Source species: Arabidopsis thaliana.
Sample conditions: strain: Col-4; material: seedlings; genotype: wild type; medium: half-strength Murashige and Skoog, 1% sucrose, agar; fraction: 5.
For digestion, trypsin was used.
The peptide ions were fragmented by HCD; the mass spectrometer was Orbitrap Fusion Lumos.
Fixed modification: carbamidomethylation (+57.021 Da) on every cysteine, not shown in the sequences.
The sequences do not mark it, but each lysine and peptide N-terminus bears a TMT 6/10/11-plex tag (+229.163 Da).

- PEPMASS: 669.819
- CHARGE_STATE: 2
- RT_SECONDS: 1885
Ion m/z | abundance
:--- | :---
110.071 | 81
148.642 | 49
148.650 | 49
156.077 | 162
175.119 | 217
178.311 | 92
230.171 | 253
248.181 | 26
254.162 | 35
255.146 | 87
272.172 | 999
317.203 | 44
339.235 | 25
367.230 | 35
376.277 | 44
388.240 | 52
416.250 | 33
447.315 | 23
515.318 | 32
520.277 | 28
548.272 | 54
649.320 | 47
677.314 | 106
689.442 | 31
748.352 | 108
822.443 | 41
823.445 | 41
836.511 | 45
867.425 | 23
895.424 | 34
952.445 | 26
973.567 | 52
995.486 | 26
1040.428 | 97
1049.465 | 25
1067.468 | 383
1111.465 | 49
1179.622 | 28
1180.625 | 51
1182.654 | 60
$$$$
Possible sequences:
1. SACEAFGDPR - 99%
PTMs: only the fixed ones | Cleavages seen: 9 of 9 | Precursor neutral mass: 1337.623 Da | Residues the ladder does not order: none
Fragment annotation: y1 175.119 | y2 272.172 | b1 317.203 | b2 388.240 | b3 548.272 | b4 677.314 | b5 748.352 | b6 895.424 | b7 952.445 | b8 1067.468 | y2-H2O 254.162 | y2-NH3 255.146 | b8-H2O 1049.465 | a3 520.277 | a4 649.320 | a6 867.425 | intact tag 230.171